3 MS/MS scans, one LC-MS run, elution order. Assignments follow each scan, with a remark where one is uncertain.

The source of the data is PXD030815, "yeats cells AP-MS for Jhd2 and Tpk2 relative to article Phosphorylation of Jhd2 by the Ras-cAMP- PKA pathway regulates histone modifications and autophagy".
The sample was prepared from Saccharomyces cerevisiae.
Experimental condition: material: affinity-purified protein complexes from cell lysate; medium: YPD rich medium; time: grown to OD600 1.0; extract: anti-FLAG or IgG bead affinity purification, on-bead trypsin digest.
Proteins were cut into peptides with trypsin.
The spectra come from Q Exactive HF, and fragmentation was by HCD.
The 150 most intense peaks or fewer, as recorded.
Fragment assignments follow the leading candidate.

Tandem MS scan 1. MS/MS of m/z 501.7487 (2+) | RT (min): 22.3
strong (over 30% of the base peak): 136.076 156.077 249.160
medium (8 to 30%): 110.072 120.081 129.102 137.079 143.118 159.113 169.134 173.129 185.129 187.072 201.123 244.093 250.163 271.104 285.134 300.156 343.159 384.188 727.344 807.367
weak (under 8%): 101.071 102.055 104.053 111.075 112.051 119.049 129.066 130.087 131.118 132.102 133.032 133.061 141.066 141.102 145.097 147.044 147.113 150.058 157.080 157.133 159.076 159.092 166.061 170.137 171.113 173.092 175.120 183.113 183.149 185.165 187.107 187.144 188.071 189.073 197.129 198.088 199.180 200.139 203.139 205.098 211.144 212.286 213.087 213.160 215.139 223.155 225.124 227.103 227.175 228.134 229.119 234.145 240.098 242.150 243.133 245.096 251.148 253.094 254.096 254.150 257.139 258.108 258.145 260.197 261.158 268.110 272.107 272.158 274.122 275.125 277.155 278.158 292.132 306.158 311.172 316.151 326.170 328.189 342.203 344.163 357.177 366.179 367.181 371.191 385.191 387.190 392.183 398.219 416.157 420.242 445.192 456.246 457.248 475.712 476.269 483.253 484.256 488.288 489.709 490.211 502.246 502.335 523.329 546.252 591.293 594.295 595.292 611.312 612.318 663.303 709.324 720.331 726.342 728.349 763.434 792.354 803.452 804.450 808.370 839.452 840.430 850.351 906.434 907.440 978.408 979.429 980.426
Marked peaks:
156.077 y(1) +H
271.104 y(2) +D
384.188 y(3) +L
483.253 y(4) +V
611.312 y(5) +Q
306.158 y(5)^2
726.342 y(6) +D
277.155 b(2) +YL
392.183 b(3) +D
253.094 y(2)-H2O
366.179 y(3)-H2O
249.160 a(2)
328.189 internal VLD
343.159 internal DQV
357.177 internal LDQ
456.246 internal LDQV
101.071 imm(Q)
110.072 imm(H)
136.076 imm(Y)
111.075 imm(H)+i
137.079 imm(Y)+i
157.080 y(1)+i
254.096 y(2)-H2O+i
272.107 y(2)+i
278.158 b(2)+i
344.163 internal DQV+i
367.181 y(3)-H2O+i
Proposed sequence: YLDQVLDH
Assignment confidence: firm
Close rivals: none
PTMs: none; Protein's organism: Saccharomyces cerevisiae; Termini: one end was not made by the enzyme

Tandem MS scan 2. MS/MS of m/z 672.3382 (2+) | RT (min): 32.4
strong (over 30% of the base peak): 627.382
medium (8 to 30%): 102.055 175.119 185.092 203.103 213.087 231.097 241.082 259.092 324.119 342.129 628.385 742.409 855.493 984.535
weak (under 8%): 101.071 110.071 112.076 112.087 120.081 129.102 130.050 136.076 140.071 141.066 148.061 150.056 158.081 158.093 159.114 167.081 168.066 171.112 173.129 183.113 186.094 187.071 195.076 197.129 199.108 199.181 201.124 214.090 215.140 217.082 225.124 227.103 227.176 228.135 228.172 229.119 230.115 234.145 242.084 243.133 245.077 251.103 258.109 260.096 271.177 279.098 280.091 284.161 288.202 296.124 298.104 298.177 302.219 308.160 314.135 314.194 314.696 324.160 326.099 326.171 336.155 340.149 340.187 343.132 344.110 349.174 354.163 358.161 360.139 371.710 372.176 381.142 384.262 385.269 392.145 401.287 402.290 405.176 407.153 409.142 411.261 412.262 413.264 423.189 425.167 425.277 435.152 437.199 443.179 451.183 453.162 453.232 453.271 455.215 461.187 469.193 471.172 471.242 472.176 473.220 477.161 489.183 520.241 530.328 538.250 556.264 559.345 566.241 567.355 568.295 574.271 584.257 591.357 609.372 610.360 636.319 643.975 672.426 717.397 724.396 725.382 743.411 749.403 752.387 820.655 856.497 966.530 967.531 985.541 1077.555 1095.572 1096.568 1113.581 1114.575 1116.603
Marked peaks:
175.119 y(1) +R
288.202 y(2) +L
401.287 y(3) +L
530.328 y(4) +E
627.382 y(5) +P
314.194 y(5)^2
742.409 y(6) +D
371.710 y(6)^2
855.493 y(7) +I
984.535 y(8) +E
1113.581 y(9) +E
231.097 b(2) +ET
360.139 b(3) +E
489.183 b(4) +E
158.093 y(1)-NH3
271.177 y(2)-NH3
384.262 y(3)-NH3
609.372 y(5)-H2O
610.360 y(5)-NH3
724.396 y(6)-H2O
725.382 y(6)-NH3
966.530 y(8)-H2O
1095.572 y(9)-H2O
213.087 b(2)-H2O
342.129 b(3)-H2O
471.172 b(4)-H2O
584.257 b(5)-H2O
102.055 a(1)
203.103 a(2)
461.187 a(4)
199.108 internal PE-CO
199.181 internal LL-CO
201.124 internal ID-CO
215.140 internal EI-CO
225.124 internal EI-H2O
227.103 internal PE
227.176 internal LL
229.119 internal ID
241.082 internal EE-H2O
243.133 internal EI
259.092 internal EE
326.171 internal IDP
340.149 internal EID-H2O
340.187 internal PEL
354.163 internal EEI-H2O
358.161 internal EID
372.176 internal EEI
453.271 internal PELL
455.215 internal EIDP
112.087 imm(R-NH3)
214.090 b(2)-H2O+i
242.084 internal EE-H2O+i
260.096 internal EE+i
314.696 y(5)^2+i
343.132 b(3)-H2O+i
385.269 y(3)-NH3+i
402.290 y(3)+i
472.176 b(4)-H2O+i
628.385 y(5)+i
743.411 y(6)+i
856.497 y(7)+i
967.531 y(8)-H2O+i
985.541 y(8)+i
1096.568 y(9)-H2O+i
1114.575 y(9)+i
Proposed sequence: ETEEIDPELLR
Assignment confidence: firm
Close rivals: none
PTMs: none; Protein's organism: Saccharomyces cerevisiae; Termini: one end was not made by the enzyme

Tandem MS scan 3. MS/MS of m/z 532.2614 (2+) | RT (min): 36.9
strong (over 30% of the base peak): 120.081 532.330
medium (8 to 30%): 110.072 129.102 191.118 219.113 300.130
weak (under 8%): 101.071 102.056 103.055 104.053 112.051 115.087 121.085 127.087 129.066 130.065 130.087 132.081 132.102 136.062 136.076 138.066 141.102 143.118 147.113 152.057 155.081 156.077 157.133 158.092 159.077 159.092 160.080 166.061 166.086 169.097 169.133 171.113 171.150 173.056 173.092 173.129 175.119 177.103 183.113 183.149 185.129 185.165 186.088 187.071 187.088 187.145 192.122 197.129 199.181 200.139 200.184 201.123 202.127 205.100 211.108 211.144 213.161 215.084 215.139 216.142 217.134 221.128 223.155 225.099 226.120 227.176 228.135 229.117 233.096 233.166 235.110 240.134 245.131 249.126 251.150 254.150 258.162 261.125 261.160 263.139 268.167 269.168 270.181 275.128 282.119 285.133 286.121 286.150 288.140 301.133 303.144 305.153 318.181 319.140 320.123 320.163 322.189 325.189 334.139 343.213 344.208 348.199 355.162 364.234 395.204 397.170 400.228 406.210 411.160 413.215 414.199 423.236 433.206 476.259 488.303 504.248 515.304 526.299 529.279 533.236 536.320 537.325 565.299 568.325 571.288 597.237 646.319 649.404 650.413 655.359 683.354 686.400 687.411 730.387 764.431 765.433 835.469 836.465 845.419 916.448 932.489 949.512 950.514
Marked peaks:
300.130 y(3) +HSG
413.215 y(4) +I
526.299 y(5) +L
730.387 y(7) +GF
845.419 y(8) +D
916.448 y(9) +A
219.113 b(2) +FA
334.139 b(3) +D
282.119 y(3)-H2O
395.204 y(4)-H2O
655.359 y(6)-H2O
191.118 a(2)
159.077 internal AD-CO
173.056 internal DG
187.071 internal AD
199.181 internal LI-CO
223.155 internal IH-CO
225.099 internal HS
227.176 internal LI
233.166 internal FL-CO
251.150 internal IH
261.160 internal FL
318.181 internal GFL
320.123 internal DGF
364.234 internal LIH
433.206 internal DGFL
110.072 imm(H)
120.081 imm(F)
121.085 imm(F)+i
192.122 a(2)+i
200.184 internal LI-CO+i
301.133 y(3)+i
Proposed sequence: FADGFLIHSG
Assignment confidence: fair
Close rivals: none